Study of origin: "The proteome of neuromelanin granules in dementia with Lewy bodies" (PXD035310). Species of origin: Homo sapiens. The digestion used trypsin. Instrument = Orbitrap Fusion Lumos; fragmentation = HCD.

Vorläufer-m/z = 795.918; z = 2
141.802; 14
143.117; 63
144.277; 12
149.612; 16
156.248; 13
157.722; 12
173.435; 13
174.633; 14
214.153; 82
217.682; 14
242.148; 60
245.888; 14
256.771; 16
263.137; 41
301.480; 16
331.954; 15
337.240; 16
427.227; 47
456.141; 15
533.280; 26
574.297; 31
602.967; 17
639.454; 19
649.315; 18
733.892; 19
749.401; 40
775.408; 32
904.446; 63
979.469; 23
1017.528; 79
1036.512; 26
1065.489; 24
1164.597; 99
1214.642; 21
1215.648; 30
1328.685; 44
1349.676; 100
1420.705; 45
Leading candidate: [+57.0215]-LAGQFLEELRNPF - 75%
Peak assignments:
- y11, 1349.676
- y9, 1164.597
- a2, 214.153
- y8, 1017.528
- y7, 904.446
- a1, 143.117
- b2, 242.148
- b4, 427.227
- y12, 1420.705
- b11, 1328.685
- y2, 263.137
- y6, 775.408
- b5, 574.297
- b10 isotope, 1215.648
- y4, 533.280
- b10, 1214.642